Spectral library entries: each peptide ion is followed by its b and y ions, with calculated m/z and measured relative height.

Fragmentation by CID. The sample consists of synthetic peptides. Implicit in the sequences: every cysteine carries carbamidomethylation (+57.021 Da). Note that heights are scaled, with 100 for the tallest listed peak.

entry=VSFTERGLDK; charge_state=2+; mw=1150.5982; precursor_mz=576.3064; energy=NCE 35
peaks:
187.108;4.20 b2
262.140;11.65 y2
294.677;0.21 y5++
334.176;0.55 b3
359.198;0.30 y6++
375.224;0.87 y3
389.198;0.85 b7++
409.722;4.79 y7++
432.245;10.96 y4
435.224;3.05 b4
483.256;80.18 y8++
503.254;1.87 b9++
526.772;100.00 y9++
564.266;3.56 b5
588.346;22.52 y5
717.389;13.35 y6
720.367;8.89 b6
777.389;2.91 b7
818.437;29.49 y7
890.473;33.18 b8
965.505;27.91 y8
1005.500;74.07 b9
1052.537;9.75 y9
END

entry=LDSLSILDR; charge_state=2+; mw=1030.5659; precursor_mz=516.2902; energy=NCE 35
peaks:
175.119;7.16 y1
229.118;27.59 b2
290.146;17.59 y2
316.150;12.37 b3
402.235;5.78 y7++
403.230;39.11 y3
429.234;14.21 b4
459.748;0.35 y8++
603.346;100.00 y5
629.350;10.48 b6
716.430;11.66 y6
742.435;6.76 b7
803.462;67.77 y7
857.461;3.27 b8
918.489;5.28 y8
END

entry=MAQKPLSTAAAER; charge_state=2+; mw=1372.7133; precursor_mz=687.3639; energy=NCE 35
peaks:
203.085;1.33 b2
304.162;0.65 y2
331.143;10.34 b3
335.191;0.07 b6++
353.180;0.13 y7++
375.199;0.81 y3
409.722;0.19 y8++
429.231;0.08 b8++
446.236;1.29 y4
458.248;1.02 y9++
459.238;4.76 b4
500.268;0.22 b10++
517.273;1.95 y5
522.296;8.36 y10++
535.787;5.62 b11++
556.291;0.98 b5
586.325;3.65 y11++
600.308;0.68 b12++
618.321;2.55 y6
621.844;2.78 y12++
669.375;13.88 b6
705.353;4.34 y7
756.407;0.65 b7
818.437;2.45 y8
857.455;1.02 b8
915.489;100.00 y9
928.492;0.63 b9
999.529;0.73 b10
1043.584;7.46 y10
1070.566;1.27 b11
1171.643;1.27 y11
1199.609;1.93 b12
1242.680;0.12 y12
END

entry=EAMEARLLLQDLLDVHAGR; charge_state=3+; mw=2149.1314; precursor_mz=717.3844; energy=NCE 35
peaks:
201.087;0.95 b2
220.622;5.71 y4++
232.140;3.14 y2
270.156;12.12 y5++
303.178;17.93 y3
332.127;2.74 b3
384.212;9.49 y7++
401.200;3.63 b7++
440.236;57.32 y4
440.754;57.32 y8++
461.170;4.64 b4
498.267;10.97 y9++
514.284;9.25 b9++
532.207;5.42 b5
539.305;42.02 y5
562.296;8.34 y10++
578.313;11.02 b10++
618.838;12.59 y11++
635.827;33.69 b11++
654.332;100.00 y6
675.380;13.55 y12++
688.308;10.08 b6
692.369;10.95 b12++
748.911;5.73 b13++
767.416;78.71 y7
801.392;18.02 b7
806.424;11.88 b14++
809.973;11.68 y14++
845.492;19.32 y15++
855.958;4.39 b15++
880.500;22.46 y8
910.013;17.61 y16++
914.476;32.08 b8
924.488;24.77 b16++
960.006;16.96 b17++
975.533;36.77 y17++
988.517;9.86 b18++
995.527;28.78 y9
1027.560;28.61 b9
1123.585;8.86 y10
1155.619;7.13 b10
1236.670;5.61 y11
1270.646;18.25 b11
1349.754;1.13 y12
1383.730;4.99 b12
1462.838;0.06 y13
1496.814;1.83 b13
1611.841;2.37 b14
1710.909;1.87 b15
END

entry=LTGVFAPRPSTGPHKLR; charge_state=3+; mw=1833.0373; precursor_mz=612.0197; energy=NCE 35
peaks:
175.119;0.09 y1
215.139;5.29 b2
272.160;2.48 b3
277.182;0.18 y4++
288.203;0.40 y2
354.219;0.56 y6++
371.229;6.15 b4
416.298;0.77 y3
421.748;0.31 b8++
448.259;0.23 y8++
470.274;0.08 b9++
496.785;0.50 y9++
518.297;2.89 b5
553.357;0.78 y4
564.314;0.32 b11++
574.836;14.12 y10++
589.334;2.14 b6
623.362;22.56 y11++
641.351;0.17 b13++
650.410;1.07 y5
658.881;23.82 y12++
686.387;0.15 b7
707.431;1.10 y6
732.415;100.00 y13++
773.928;0.59 b15++
781.949;7.09 y14++
808.479;0.14 y7
810.460;97.85 y15++
830.470;0.90 b16++
842.488;0.35 b8
860.984;32.15 y16++
895.511;0.10 y8
992.564;1.22 y9
1026.573;0.08 b10
1127.621;0.11 b11
1184.642;0.24 b12
1245.717;0.02 y11
1281.695;0.02 b13
END

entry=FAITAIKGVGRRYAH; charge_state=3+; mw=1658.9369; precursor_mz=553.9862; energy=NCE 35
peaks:
156.077;0.18 y1
219.113;17.54 b2
227.114;0.43 y2
273.643;0.02 y4++
332.197;3.07 b3
351.693;0.27 y5++
373.234;2.76 b7++
380.204;0.65 y6++
390.177;1.71 y3
429.738;1.52 y7++
433.245;2.68 b4
451.279;0.44 b9++
458.249;13.21 y8++
504.282;1.85 b5
522.297;14.76 y9++
546.278;0.79 y4
557.840;0.08 b11++
578.839;16.04 y10++
614.357;29.76 y11++
617.366;1.29 b6
635.891;0.78 b12++
664.881;100.00 y12++
702.379;0.79 y5
717.422;6.77 b13++
721.423;88.09 y13++
745.461;0.52 b7
752.941;3.52 b14++
756.942;20.15 y14++
759.401;0.24 y6
802.482;0.72 b8
858.469;0.17 y7
901.551;0.36 b9
915.491;0.10 y8
958.572;0.02 b10
1043.586;0.04 y9
1156.670;0.02 y10
END

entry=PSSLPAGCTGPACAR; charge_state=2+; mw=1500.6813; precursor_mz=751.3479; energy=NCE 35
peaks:
246.156;0.52 y2
272.124;4.35 b3
366.677;0.05 y7++
385.208;7.54 b4
406.187;1.82 y3
446.692;0.07 y8++
475.203;0.13 y9++
477.224;0.47 y4
482.261;0.88 b5
510.721;0.04 y10++
553.298;1.00 b6
559.247;21.66 y11++
574.277;4.33 y5
610.320;0.72 b7
615.790;4.86 y12++
631.298;7.66 y6
659.306;1.32 y13++
702.822;0.78 y14++
732.346;6.54 y7
770.350;0.85 b8
871.398;1.53 b9
892.376;4.98 y8
928.419;0.67 b10
949.398;12.52 y9
1020.435;5.42 y10
1025.472;0.08 b11
1096.509;1.19 b12
1117.488;100.00 y11
1230.572;2.18 y12
1256.540;1.05 b13
1317.604;2.26 y13
1327.577;0.87 b14
1404.636;0.40 y14
END

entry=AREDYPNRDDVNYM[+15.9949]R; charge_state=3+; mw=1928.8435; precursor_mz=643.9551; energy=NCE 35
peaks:
228.146;1.38 b2
243.112;0.07 y3++
300.134;0.05 y4++
318.143;0.08 b5++
322.154;0.37 y2
349.668;0.14 y5++
357.188;2.43 b3
366.669;0.58 b6++
407.182;0.04 y6++
423.691;0.09 b7++
472.215;83.35 b4
485.218;1.08 y3
501.741;3.72 b8++
542.746;0.80 y8++
559.255;11.22 b9++
599.261;7.56 y4
616.768;50.05 b10++
635.278;8.81 b5
648.294;0.45 y10++
666.302;1.42 b11++
698.329;56.84 y5
723.324;9.83 b12++
729.825;100.00 y11++
732.331;2.14 b6
787.339;2.91 y12++
804.856;10.11 b13++
813.356;5.18 y6
846.374;10.01 b7
851.860;7.60 y13++
878.373;7.07 b14++
928.383;2.09 y7
1002.475;0.07 b8
1084.484;0.07 y8
1117.502;0.26 b9
1198.527;0.19 y9
1232.529;0.06 b10
1295.580;0.02 y10
1445.640;0.05 b12
END